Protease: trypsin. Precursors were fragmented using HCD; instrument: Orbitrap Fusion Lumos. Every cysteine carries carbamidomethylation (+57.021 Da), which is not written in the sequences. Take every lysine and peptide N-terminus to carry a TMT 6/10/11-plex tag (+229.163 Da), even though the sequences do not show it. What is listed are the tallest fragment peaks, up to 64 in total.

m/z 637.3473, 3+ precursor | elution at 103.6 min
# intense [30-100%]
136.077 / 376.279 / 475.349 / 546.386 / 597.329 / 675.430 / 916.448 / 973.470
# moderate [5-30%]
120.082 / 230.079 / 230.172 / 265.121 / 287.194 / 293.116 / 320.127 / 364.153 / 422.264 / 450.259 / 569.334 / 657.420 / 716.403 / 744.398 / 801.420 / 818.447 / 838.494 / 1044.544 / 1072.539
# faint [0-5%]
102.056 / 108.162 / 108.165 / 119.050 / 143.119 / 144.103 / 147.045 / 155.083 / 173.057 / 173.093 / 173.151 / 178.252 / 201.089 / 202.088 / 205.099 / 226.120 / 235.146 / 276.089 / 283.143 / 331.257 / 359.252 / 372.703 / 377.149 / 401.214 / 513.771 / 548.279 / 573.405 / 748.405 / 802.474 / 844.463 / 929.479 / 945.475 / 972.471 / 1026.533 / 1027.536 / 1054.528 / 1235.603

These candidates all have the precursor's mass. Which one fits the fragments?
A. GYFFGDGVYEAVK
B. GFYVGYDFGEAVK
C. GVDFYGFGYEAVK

Final answer: A, GYFFGDGVYEAVK.

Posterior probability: 0.99
Ions assigned:
m/z 376.28: y1
m/z 475.35: y2
m/z 546.39: y3
m/z 675.43: y4
m/z 838.49: y5
m/z 287.19: b1
m/z 450.26: b2
m/z 597.33: b3
m/z 744.40: b4
m/z 801.42: b5
m/z 916.45: b6
m/z 973.47: b7
m/z 1072.54: b8
m/z 1235.60: b9
m/z 359.25: y1-17
m/z 657.42: y4-18
m/z 1054.53: b8-18
m/z 422.26: a2
m/z 569.33: a3
m/z 716.40: a4
m/z 945.48: a7
m/z 1044.54: a8
m/z 173.06: int GD
m/z 173.09: int EA-28
m/z 201.09: int EA
m/z 205.10: int FG
m/z 230.08: int GDG
m/z 265.12: int YE-28
m/z 293.12: int YE
m/z 320.13: int FGD
m/z 364.15: int YEA
m/z 377.15: int FGDG
m/z 102.06: immonium E
m/z 120.08: immonium F
m/z 136.08: immonium Y
m/z 230.17: intact tag